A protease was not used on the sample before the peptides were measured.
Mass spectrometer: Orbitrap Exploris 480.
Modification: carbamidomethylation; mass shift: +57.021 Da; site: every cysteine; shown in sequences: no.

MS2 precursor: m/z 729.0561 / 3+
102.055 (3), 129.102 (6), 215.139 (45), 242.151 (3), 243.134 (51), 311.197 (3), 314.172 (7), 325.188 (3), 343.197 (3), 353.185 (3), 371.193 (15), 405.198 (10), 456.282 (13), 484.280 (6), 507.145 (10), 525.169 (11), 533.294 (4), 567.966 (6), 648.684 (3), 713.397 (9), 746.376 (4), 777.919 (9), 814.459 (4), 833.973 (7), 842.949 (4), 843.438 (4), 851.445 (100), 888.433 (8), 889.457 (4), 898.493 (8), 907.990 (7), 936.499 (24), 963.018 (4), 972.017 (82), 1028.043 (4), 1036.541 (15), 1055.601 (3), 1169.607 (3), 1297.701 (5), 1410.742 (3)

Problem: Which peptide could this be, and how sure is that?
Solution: LEAGLPLQVRGYPEEKKEE
Assignment confidence: 99%
Other possibilities: none close

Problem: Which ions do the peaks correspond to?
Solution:
| m/z | ion |
|---|---|
| 102.055 | imm E |
| 215.139 | a2 |
| 242.151 | int. LQ |
| 243.134 | b2 |
| 314.172 | b3 |
| 343.197 | a4 |
| 353.185 | b4-18 |
| 371.193 | b4 |
| 405.198 | y3 |
| 456.282 | a5 |
| 484.280 | b5 |
| 533.294 | y4 |
| 746.376 | y12(2+) |
| 851.445 | y14(2+) |
| 888.433 | y7 |
| 907.990 | y15(2+) |
| 936.499 | y16(2+) |
| 963.018 | y17-18(2+) |
| 972.017 | y17(2+) |
| 1036.541 | y18(2+) |

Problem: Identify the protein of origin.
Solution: Chromogranin-A (CHGA, P10645), residues 403 to 421.

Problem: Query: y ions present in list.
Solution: y3, y4, y7, y12, y14, y15, y16, y17 and y18.

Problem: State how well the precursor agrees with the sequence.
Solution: The error is +1.7 ppm, given a calculated m/z of 729.0548.

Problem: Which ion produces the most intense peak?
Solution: The signal at m/z 851.445 is annotated y14(2+): the last 14 residues (PLQVRGYPEEKKEE), charge 2+.